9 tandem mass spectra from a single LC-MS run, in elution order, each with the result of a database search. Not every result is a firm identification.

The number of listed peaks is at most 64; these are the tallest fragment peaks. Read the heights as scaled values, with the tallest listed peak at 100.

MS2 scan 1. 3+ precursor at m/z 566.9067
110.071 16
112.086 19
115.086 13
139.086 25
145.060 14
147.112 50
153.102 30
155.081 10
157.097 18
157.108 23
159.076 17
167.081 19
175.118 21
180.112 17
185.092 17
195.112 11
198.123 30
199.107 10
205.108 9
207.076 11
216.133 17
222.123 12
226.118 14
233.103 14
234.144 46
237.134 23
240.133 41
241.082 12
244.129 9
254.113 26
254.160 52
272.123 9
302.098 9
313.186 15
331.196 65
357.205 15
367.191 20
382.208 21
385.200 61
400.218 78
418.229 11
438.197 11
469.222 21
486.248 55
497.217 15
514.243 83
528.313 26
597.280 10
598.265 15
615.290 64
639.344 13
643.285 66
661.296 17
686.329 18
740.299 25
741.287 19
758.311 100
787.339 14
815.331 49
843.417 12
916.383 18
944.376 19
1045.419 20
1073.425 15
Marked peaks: 175.118 [y_1+] | 643.285 [b_5+] | 787.339 [b_7+] | 157.108 [y_1-H2O+] | 615.290 [a_5+] | 112.086 [imm. R-NH3]
ID: (ac)-M(ox)AERPGSPGS(ph)REMR
ID confidence: 0.35

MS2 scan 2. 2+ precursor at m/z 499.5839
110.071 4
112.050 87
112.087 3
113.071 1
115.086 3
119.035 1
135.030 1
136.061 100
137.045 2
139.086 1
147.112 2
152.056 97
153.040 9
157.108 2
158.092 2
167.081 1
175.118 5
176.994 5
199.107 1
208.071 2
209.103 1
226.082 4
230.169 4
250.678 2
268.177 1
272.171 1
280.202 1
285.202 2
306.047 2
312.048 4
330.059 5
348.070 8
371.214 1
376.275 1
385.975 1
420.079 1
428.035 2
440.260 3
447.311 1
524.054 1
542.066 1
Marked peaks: none
ID: no reliable match

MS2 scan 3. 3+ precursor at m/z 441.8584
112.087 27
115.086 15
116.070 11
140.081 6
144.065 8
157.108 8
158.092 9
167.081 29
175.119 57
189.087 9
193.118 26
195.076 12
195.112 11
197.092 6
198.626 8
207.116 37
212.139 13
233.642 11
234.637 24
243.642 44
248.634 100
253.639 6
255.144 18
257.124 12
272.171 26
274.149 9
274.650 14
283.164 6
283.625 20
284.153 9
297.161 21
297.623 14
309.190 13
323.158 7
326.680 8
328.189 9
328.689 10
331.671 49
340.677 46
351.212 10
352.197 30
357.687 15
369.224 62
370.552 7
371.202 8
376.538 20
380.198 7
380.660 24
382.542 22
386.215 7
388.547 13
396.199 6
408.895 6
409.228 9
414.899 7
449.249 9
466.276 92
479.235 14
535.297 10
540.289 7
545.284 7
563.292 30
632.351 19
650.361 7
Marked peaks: none
ID: no reliable match

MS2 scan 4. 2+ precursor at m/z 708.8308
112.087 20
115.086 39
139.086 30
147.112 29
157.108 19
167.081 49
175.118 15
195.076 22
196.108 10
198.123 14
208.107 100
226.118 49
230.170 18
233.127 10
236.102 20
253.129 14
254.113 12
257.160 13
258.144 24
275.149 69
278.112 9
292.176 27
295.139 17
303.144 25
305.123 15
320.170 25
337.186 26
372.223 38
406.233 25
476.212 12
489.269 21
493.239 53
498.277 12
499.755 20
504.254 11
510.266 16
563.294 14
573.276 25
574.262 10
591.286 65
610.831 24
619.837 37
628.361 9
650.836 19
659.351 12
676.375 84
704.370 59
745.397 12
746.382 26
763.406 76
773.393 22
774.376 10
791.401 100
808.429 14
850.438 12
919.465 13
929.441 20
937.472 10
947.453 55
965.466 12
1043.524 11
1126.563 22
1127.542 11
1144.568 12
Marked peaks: none
ID: no peptide assigned

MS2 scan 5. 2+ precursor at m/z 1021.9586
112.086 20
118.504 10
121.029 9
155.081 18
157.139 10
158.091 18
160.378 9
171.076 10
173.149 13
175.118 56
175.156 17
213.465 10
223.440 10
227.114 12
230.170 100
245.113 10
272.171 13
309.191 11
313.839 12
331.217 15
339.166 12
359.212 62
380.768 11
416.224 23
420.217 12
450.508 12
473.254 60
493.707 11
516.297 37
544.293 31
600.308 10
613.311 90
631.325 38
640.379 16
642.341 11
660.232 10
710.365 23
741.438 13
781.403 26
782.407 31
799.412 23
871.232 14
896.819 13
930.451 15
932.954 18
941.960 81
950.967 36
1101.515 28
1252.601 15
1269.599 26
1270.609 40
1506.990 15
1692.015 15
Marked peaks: 175.118 [y_1+] | 272.171 [y_2+] | 473.254 [b_3+] | 799.412 [b_7+] | 158.091 [y_1-NH3+] | 781.403 [b_7-H2O+] | 112.086 [imm. R-NH3] | 230.170 [tag ion]
ID: (tmt)-GADTAPGQT(ph)IAPTGGS(ph)PR
ID confidence: 0.25
Competing matches: (tmt)-GADT(ph)APGQTIAPTGGS(ph)PR (0.10)

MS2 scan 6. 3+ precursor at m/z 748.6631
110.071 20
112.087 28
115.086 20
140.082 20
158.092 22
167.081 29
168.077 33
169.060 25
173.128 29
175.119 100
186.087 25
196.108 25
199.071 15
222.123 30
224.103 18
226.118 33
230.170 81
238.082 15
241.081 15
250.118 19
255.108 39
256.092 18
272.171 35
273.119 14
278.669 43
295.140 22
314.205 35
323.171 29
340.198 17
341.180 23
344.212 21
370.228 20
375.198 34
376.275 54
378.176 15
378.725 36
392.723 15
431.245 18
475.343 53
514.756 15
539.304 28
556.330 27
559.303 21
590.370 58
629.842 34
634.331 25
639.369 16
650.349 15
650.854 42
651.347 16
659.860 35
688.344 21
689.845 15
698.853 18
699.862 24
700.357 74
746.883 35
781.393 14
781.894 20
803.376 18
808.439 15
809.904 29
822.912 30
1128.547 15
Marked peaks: none
ID: unassigned

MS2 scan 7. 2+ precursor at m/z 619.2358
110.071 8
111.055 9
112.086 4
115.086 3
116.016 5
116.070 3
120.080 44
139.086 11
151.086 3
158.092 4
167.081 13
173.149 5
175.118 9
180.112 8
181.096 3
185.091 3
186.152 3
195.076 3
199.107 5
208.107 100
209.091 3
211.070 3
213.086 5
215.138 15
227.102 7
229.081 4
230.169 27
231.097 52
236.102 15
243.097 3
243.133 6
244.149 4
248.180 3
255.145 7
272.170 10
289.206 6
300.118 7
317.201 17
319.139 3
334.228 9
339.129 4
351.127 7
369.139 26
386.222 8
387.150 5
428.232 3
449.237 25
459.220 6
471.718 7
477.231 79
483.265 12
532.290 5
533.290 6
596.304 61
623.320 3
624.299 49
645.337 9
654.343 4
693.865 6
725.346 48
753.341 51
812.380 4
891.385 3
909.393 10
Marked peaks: none
ID: unassigned

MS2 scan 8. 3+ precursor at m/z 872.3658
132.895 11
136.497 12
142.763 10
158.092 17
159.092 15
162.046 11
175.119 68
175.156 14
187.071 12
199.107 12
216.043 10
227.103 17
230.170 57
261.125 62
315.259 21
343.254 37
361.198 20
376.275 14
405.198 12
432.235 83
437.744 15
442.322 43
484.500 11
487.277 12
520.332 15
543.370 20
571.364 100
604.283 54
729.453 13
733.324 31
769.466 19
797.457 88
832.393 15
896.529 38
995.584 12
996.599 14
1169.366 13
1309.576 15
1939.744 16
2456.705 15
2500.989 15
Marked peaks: none
ID: no peptide assigned

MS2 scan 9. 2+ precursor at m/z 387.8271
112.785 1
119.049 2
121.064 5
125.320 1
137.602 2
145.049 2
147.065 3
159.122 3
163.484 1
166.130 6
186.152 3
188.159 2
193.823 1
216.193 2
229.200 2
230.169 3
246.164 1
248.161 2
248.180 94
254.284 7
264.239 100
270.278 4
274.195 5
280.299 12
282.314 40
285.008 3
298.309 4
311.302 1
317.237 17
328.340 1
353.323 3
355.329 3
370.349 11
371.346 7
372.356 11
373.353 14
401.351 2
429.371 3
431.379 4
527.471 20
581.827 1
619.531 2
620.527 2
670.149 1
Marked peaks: none
ID: none found

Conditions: The material is from Homo sapiens. Phosphoproteomics of three human biliary tract cancer cell lines treated briefly with the LAT1 inhibitor JPH203 versus untreated controls. Cells were treated for 15 or 30 minutes to find immediate phosphorylation signaling changes. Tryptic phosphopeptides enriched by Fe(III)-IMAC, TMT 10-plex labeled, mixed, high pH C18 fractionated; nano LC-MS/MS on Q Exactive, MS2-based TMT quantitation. Sample details: material: biliary tract cancer cells; strain: KKU-100; time: 15 min; extract: Fe(III)-IMAC phosphopeptide enrichment. The protein sample was treated with trypsin for digestion. The instrument used was Q Exactive.